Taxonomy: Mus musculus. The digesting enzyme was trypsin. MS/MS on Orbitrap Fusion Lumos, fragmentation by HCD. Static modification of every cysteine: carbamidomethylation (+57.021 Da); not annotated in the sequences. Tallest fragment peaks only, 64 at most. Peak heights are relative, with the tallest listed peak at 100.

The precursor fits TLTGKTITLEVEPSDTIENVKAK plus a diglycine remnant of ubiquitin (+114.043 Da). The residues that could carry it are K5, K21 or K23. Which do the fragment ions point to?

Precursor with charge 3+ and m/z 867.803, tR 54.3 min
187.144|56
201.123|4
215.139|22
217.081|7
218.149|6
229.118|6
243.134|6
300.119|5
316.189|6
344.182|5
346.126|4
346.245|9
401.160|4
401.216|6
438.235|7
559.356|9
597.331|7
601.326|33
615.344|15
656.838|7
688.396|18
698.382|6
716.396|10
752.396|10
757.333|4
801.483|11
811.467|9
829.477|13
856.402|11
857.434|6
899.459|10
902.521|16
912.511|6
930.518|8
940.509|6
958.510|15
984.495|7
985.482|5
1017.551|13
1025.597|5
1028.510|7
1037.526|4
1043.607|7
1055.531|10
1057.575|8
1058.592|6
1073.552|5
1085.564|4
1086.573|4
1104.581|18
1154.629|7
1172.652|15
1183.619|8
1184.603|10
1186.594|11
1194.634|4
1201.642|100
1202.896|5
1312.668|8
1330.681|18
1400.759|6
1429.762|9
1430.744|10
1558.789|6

The site turns out to be K5: TLTGK[+114.0429]TITLEVEPSDTIENVKAK. Modification at K5 explains y(11)++ at 601.326, y(6)+ at 688.396 and y(11)+ at 1201.642; modification at K21 does not. K5 fits y(11)++ at 601.326, y(6)+ at 688.396 and y(11)+ at 1201.642; the alternative, K23, fails to.

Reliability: 99%
Peaks accounted for:
y(2)+: 218.15
y(3)+: 346.25
y(5)+: 559.36
y(6)+: 688.40
y(7)+: 801.48
y(8)+: 902.52
y(9)+: 1017.55
y(10)+: 1104.58
y(11)+: 1201.64
y(11)++: 601.33
y(12)+: 1330.68
y(13)+: 1429.76
y(14)+: 1558.79
b(2)+: 215.14
b(3)+: 316.19
b(5)+: 615.34
b(6)+: 716.40
b(7)+: 829.48
b(8)+: 930.52
b(9)+: 1043.61
b(10)+: 1172.65
b(12)+: 1400.76
y(2)-NH3+: 201.12
y(10)-H2O+: 1086.57
y(11)-H2O+: 1183.62
y(11)-NH3+: 1184.60
y(12)-H2O+: 1312.67
y(12)-H2O++: 656.84
b(5)-H2O+: 597.33
b(6)-H2O+: 698.38
b(7)-H2O+: 811.47
b(8)-H2O+: 912.51
b(9)-H2O+: 1025.60
b(10)-H2O+: 1154.63
a(2)+: 187.14
internal DT: 217.08
internal EV: 229.12
internal LE: 243.13
internal PSD: 300.12
internal TLE: 344.18
internal TGK[+114.0429]: 401.22